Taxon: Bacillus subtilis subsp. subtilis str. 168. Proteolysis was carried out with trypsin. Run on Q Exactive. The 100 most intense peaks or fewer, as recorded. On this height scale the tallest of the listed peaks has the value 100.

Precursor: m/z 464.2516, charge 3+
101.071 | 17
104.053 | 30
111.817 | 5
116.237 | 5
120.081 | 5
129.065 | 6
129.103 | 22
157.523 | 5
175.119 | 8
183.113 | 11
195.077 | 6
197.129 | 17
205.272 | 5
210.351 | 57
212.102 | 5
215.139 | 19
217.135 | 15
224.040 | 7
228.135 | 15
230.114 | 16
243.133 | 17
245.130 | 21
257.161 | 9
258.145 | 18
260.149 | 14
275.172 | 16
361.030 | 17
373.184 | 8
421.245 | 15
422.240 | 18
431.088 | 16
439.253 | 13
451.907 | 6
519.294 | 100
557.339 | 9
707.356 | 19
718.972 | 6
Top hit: ELLTQVGMPFQK, 0.90
Modified residues: none | Calculated mass: 1389.7326 Da | Mass error: +0.2 ppm | Share of listed intensity explained: 65% | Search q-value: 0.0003 | Protein match: Large ribosomal subunit protein uL5 (rplE, P12877) | Location: 168-179 | Species: Bacillus subtilis | Stretches of unproven order: E1-L2, L3-V6, G7-M8, Q11-K12
What each peak is: y2 (275.172), y3 (422.240), y4 (519.294), y4²⁺ (260.149), y6 (707.356), b2 (243.133), y1-H2O (129.103), y2-H2O (257.161), y2-NH3 (258.145), b4-H2O (439.253), a2 (215.139), int TQ-H2O (212.102), int PF-CO (217.135), int QV (228.135), int TQ (230.114), int PF (245.130), Imm-Q (101.071), Imm-M (104.053), Imm-F (120.081)